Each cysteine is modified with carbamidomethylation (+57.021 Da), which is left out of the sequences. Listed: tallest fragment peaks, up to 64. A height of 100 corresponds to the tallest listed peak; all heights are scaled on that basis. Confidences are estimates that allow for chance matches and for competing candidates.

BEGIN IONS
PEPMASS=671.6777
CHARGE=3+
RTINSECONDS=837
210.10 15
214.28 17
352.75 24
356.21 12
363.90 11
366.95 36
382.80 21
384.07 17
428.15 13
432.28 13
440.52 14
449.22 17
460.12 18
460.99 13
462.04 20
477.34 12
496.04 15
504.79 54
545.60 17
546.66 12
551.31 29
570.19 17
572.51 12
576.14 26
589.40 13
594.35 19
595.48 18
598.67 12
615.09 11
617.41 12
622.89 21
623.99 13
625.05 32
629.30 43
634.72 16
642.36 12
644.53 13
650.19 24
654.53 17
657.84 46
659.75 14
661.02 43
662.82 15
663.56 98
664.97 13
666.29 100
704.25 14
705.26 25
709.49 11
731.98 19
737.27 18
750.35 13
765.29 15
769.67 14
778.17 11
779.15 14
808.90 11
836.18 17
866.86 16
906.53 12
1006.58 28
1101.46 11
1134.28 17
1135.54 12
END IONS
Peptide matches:
1. RGVAPNHFQTSAGNCLRK, probability 0.85
Mods: only the fixed ones; Theoretical neutral mass: 2012.0123 Da; Matched intensity: 10%; From protein: Small ribosomal subunit protein eS19 (rps-19, O18650); Position in protein: 85-102; Taxon: Caenorhabditis elegans; Precursor neutral mass: 2012.011 Da
Assigned peaks:
366.95 b7(2+) or b4-NH3
384.07 b4
576.14 y4
625.05 b12-H2O(2+) or b12-NH3(2+)
1134.28 y10

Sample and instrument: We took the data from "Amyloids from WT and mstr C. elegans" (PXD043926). Species: Caenorhabditis elegans. Conditions of this sample: strain: N2; genotype: wild type; material: whole worms; time: young adult; extract: amyloid enrichment (water-recovered, NaCl-precipitated insoluble fraction). The proteins were cleaved with trypsin. The fragmentation method was HCD, and the measurements were made on Orbitrap Fusion Lumos. Fragment masses are of low resolution, good to about 0.5 m/z.